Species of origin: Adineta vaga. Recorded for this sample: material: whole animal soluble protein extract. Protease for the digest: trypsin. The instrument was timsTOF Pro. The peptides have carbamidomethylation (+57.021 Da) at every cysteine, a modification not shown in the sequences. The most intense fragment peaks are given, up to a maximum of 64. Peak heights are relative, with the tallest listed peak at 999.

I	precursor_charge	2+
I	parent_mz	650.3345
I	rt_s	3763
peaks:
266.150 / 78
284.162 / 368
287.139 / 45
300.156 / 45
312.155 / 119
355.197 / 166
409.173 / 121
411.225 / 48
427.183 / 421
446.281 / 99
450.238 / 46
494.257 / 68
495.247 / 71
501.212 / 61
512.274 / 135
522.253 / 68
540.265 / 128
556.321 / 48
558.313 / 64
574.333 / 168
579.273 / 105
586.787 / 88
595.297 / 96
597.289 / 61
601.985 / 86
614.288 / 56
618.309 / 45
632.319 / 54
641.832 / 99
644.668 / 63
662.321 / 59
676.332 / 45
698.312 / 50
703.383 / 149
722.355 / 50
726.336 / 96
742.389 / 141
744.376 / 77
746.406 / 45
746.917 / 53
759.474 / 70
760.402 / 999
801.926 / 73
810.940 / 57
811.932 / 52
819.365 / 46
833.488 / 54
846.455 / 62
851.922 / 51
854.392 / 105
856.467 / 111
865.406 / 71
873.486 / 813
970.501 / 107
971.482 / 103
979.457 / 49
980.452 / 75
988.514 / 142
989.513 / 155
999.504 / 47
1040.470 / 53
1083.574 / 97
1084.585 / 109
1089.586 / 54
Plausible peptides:
- TN[-17.0265]IDIGEQWLK	70%
Ions assigned:
mz,ion
760.402,y6
873.486,y7
427.183,b4
284.162,a3
574.333,y4
989.513,y8 isotope
703.383,y5
988.514,y8
742.389,y6-H2O
512.274,a5
540.265,b5
409.173,b4-H2O
312.155,b3
856.467,y7-NH3
1084.585,y9-NH3
970.501,y8-H2O
579.273,b6-H2O
854.392,b8
971.482,y8-NH3
446.281,y3
1083.574,y9-H2O
726.336,b7
522.253,b5-H2O
501.212,GEQW internal
597.289,b6
1040.470,b9
300.156,IGE internal